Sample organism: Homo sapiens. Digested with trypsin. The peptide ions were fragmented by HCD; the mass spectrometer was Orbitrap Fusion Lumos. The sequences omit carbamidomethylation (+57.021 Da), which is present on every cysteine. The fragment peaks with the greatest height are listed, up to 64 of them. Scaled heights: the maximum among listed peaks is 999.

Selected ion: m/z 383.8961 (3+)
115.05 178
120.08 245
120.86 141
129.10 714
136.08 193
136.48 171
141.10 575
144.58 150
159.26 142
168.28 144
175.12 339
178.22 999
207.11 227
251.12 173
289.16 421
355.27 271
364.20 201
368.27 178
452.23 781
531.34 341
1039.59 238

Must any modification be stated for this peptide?
Yes. To report: a diglycine remnant of ubiquitin on K5.

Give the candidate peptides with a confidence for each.
KLITK(+114.04)YNR
Confidence: 99%

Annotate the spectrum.
175.12 = y(1), 289.16 = y(2), 452.23 = y(3), 355.27 = b(3), 136.08 = imm. Y

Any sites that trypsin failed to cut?
1, located after K1.